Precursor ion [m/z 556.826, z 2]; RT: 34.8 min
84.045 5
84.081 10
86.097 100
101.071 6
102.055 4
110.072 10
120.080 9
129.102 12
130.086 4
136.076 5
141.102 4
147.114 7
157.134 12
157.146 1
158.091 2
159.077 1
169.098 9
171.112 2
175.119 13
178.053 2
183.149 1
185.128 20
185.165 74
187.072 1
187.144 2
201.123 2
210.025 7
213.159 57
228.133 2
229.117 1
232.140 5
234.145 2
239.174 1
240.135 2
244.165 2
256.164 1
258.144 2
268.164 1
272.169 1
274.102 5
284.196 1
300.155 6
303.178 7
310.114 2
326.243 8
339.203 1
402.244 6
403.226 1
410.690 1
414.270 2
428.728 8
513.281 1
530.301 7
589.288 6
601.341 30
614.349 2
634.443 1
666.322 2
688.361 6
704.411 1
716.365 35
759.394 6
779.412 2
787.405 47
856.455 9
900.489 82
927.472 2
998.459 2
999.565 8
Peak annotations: 84.045 Q-NH3 immonium, 86.097 L/I immonium, 101.071 Q immonium, 158.091 y1-NH3, 159.077 int(AD-CO), 171.112 int(VA), 175.119 y1, 185.165 a2, 187.072 int(AD), 213.159 b2, 228.133 int(QV), 232.140 y2, 284.196 int(VLA), 300.155 int(LAD), 303.178 y3, 326.243 b3, 402.244 y4, 513.281 y5-NH3, 530.301 y5, 601.341 y6, 716.365 y7, 787.405 y8, 900.489 y9, 999.565 y10
ID: IVLADAQVAGR (very strong)
Molecular formula: C48H85N15O15 | Calculated mass: 1111.6350 Da | Bond coverage: 10 of 10 | Species: Amycolatopsis mediterranei | Observed mass: 1111.637 Da | Order not shown by the fragments: none
Another precursor seems to contribute: LAAPAVADVER (2+, m/z 556.31): 185.128 b2, 256.164 b3, 403.226 y3, 688.361 y6, 759.394 y7, 856.455 y8

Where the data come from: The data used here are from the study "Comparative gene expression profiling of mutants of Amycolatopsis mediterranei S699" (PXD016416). Sampled organism(s): Amycolatopsis mediterranei S699. Conditions of this sample: material: cells. The digestion used trypsin. The mass spectrometer used for acquisition was Q Exactive.